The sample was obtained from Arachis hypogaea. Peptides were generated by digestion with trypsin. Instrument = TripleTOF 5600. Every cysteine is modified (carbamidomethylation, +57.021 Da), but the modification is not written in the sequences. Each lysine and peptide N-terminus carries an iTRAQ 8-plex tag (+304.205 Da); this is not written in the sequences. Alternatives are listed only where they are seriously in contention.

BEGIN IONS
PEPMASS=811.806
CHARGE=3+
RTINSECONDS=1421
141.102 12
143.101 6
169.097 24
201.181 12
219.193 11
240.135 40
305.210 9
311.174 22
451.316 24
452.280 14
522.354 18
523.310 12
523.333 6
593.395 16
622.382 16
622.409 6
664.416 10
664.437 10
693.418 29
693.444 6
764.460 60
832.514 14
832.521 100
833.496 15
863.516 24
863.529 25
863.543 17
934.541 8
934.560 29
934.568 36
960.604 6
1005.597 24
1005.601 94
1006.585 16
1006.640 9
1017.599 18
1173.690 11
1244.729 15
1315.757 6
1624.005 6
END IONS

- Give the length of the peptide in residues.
  22 residues in total.

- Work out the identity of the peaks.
  y(1) +K = 451.316, y(2) +A = 522.354, y(3) +A = 593.395, y(4) +A = 664.437, y(6) +PA = 832.521, y(9) +GGA = 1017.599, b(1) +F = 452.280, b(2) +A = 523.310, b(3) +V = 622.382, b(4) +A = 693.418, b(5) +A = 764.460, b(6) +V = 863.529, b(7) +A = 934.568, b(8) +A = 1005.601, b(10) +PA = 1173.690, b(11) +A = 1244.729, b(12) +A = 1315.757, AP-CO internal = 141.102, AP internal = 169.097, AAP internal = 240.135, cleaved tag = 305.210

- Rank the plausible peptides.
  FAVAAVAAPAAATGGAPAAAAK (99%)

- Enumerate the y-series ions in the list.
  y1, y2, y3, y4, y6 and y9.